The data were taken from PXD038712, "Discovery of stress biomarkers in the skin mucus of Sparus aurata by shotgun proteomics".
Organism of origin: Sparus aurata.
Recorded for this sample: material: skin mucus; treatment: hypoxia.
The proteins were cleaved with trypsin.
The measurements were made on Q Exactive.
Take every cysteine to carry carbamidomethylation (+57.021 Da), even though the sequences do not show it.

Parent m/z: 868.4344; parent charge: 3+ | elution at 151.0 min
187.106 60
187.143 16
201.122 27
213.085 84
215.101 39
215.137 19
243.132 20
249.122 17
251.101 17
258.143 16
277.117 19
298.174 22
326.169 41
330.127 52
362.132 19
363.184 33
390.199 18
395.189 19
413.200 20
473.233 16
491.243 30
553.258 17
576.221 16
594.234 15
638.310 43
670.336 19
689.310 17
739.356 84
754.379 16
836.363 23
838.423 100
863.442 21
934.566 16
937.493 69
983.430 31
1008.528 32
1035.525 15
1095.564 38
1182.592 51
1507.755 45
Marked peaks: 363.18: y3 | 491.24: y4 | 638.31: y5 | 739.36: y6 | 838.42: y7 | 937.49: y8 | 1008.53: y9 | 1095.56: y10 | 1182.59: y11 | 1507.76: y14 | 754.38: y14(2+) | 215.10: b2 | 330.13: b3 | 594.23: b5 | 836.36: b7 | 983.43: b8 | 258.14: y2-18 | 473.23: y4-18 | 576.22: b5-18 | 689.31: b6-18 | 187.11: a2 | 187.14: int TL-28 | 201.12: int IS | 213.09: int PD | 215.14: int TL | 243.13: int LE | 249.12: int TF | 277.12: int EF | 326.17: int IPD | 390.20: int LEF | 413.20: int PDIS
Hits: {"DVDYTLEFIPDISSAVVTFQSEK": "99%"}
PTMs: none
Chemical formula: C118H179N25O41
Mass error: +4.7 ppm
Share of listed intensity explained: 87%
Bonds covered: 15 of 22
Protein match: Poly [ADP-ribose] polymerase (parp14rs1, A0A671VZ19)
Precursor neutral mass: 2602.281 Da
Stretches of unproven order: D1-V2, Y4-T5, L6-E7, P10-I12, S21-K23